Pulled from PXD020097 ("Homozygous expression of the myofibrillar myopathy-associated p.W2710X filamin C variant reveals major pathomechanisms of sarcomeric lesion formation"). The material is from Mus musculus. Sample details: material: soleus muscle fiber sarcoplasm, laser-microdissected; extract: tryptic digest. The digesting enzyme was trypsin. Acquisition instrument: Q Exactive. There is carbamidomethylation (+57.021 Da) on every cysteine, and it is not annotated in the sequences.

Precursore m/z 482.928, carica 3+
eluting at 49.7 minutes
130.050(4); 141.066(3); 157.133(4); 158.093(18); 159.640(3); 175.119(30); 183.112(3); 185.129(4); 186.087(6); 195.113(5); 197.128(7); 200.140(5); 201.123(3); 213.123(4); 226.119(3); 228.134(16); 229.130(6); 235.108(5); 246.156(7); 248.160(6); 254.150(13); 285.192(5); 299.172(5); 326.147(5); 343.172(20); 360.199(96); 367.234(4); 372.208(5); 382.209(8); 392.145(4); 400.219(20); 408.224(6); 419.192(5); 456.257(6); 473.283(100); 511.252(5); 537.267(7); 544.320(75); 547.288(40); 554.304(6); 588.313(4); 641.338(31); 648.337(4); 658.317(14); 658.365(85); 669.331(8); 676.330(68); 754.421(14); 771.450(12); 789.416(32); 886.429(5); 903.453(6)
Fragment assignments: 473.283 -> y(4), 360.199 -> y(3), 658.365 -> y(6), 544.320 -> y(5), 676.330 -> b(5), 547.288 -> b(4), 789.416 -> b(6), 641.338 -> y(6)-NH3, 175.119 -> y(1), 343.172 -> y(3)-NH3, 400.219 -> b(3), 158.093 -> y(1)-NH3, 228.134 -> internal-LN, 658.317 -> b(5)-H2O, 754.421 -> y(7)-NH3, 771.450 -> y(7), 382.209 -> b(3)-H2O, 246.156 -> y(2), 903.453 -> b(7), 186.087 -> internal-NA, 456.257 -> y(4)-NH3, 229.130 -> y(2)-NH3, 299.172 -> internal-LNA, 285.192 -> b(2), 886.429 -> b(7)-NH3, 200.140 -> internal-LN-CO, 648.337 -> a(5), 157.133 -> internal-AL-CO, 392.145 -> internal-DFE, 185.129 -> internal-AL
Possible peptides: {"K(fo)KDFELNALNAR": 0.70, "KK(fo)DFELNALNAR": 0.20, "none of these": 0.10}
The peaks do not settle the modification site.
Source protein: Myosin-7 (Myh7, Q91Z83) | Protein positions: 1082-1093 | Taxon: Mus musculus